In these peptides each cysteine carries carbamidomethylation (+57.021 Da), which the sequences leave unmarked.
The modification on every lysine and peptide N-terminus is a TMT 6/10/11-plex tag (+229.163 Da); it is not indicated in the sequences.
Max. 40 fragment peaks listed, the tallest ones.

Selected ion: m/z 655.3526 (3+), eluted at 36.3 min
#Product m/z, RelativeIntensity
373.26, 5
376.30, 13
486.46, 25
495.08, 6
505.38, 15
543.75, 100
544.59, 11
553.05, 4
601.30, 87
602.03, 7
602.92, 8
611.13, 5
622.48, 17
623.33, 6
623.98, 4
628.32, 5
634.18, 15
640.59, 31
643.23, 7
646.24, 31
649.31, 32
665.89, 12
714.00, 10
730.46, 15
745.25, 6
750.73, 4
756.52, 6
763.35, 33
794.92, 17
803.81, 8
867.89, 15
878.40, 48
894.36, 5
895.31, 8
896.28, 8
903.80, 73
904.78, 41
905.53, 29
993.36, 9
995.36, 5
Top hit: GKTPEDDEEEK - 99%
Modified residues: only the fixed ones
Formula: C75[13C]12H141N16[15N]3O31
Theoretical neutral mass: 1963.0355 Da
Error: +0.3 ppm
Backbone bonds with an ion: 6 of 10
Source protein: Mitochondrial inner membrane m-AAA protease component paraplegin (Spg7, Q3ULF4)
Peak identities:
y1 376.30
b5(2+) 486.46
y2 505.38
b6(2+) 543.75
b7(2+) 601.30
y3 634.18
parent-18(3+) 649.31
b8(2+) 665.89
b9(2+) 730.46
y4 763.35
b10(2+) 794.92
y5 878.40
y6 993.36

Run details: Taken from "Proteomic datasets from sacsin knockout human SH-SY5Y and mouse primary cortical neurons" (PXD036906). The biological source of the sample is Mus musculus. The protease here was trypsin. Fragmentation | CID. The fragment scans are low resolution (about ±0.5 m/z).